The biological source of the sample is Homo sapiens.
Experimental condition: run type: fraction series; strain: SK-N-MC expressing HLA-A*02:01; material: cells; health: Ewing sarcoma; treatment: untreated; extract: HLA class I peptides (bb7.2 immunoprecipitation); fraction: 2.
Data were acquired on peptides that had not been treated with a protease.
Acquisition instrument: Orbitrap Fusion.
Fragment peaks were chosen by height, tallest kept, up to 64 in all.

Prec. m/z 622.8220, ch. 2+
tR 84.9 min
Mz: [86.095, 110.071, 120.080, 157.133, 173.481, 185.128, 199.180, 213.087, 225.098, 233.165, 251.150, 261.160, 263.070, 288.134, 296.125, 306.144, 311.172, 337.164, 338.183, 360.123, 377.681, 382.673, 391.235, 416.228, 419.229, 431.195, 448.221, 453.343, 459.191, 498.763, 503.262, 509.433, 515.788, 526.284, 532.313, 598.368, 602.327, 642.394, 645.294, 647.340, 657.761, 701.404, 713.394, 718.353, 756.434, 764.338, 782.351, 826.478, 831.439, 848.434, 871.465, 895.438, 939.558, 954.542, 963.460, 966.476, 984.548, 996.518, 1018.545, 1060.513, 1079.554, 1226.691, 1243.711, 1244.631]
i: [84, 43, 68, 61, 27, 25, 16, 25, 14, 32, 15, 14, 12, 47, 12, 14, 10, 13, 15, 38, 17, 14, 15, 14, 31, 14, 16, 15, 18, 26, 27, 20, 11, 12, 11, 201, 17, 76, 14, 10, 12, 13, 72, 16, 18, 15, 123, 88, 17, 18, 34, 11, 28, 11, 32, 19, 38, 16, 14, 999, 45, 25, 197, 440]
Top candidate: ALPDM[+15.9949]VVSHLF, probability 0.99
PTMs: oxidation on M5
Monoisotopic mass: 1243.6271 Da
Mass error: +1.9 ppm
Matched intensity: 60%
From protein: Protein NDRG1 (NDRG1, Q92597)
Residues: 186-196
Species: Homo sapiens
Observed mass: 1243.629 Da
Peaks accounted for: 86.095 = L/I immonium; 110.071 = H immonium; 120.080 = F immonium; 157.133 = a2; 185.128 = b2; 213.087 = internal PD; 225.098 = internal SH; 251.150 = internal HL; 261.160 = y2-H2O; 263.070 = internal DM[+15.9949]; 338.183 = internal SHL; 360.123 = internal PDM[+15.9949]; 416.228 = y3; 459.191 = internal PDM[+15.9949]V; 503.262 = y4; 602.327 = y5; 645.294 = internal PDM[+15.9949]VVS; 701.404 = y6; 848.434 = y7; 963.460 = y8; 966.476 = b9; 996.518 = y9-CH4SO; 1060.513 = y9; 1079.554 = b10; 1244.631 = precursor